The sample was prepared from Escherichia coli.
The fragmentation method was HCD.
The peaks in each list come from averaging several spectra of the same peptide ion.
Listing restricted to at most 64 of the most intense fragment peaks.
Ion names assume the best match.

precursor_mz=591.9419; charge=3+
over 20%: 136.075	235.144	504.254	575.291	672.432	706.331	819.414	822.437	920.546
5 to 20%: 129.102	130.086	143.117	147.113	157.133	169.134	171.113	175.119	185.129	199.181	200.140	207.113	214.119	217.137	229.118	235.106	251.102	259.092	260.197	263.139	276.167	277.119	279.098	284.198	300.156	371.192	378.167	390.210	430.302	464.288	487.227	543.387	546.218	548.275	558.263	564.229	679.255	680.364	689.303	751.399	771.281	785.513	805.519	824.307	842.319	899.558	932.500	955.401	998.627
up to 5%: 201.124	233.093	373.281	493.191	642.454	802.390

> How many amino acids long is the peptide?
15 residues.

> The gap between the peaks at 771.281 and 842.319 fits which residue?
The gap equals 71.038 and corresponds to alanine (A), which has a residue mass of 71.037.

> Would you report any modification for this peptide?
Modifications to report: none.

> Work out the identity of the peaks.
175.12 -> y1 +R; 276.17 -> y2 +T; 390.21 -> y3 +N; 504.25 -> y4 +N; 575.29 -> y5 +A; 706.33 -> y6 +M; 819.41 -> y7 +L; 932.50 -> y8 +I; 279.10 -> b2 +YD; 771.28 -> b6; 842.32 -> b7 +A; 955.40 -> b8 +I; 487.23 -> y4-NH3; 558.26 -> y5-NH3; 689.30 -> y6-NH3; 802.39 -> y7-NH3; 824.31 -> b7-H2O; 251.10 -> a2; 157.13 -> AI-CO internal; 185.13 -> AI internal; 207.11 -> SF-CO internal; 235.11 -> SF internal; 259.09 -> EE internal; 277.12 -> FE internal; 493.19 -> SFEE internal; 136.08 -> immonium Y

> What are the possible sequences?
YDSFEEAILMANNTR - almost certain, 99%

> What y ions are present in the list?
y1, y2, y3, y4, y5, y6, y7 and y8.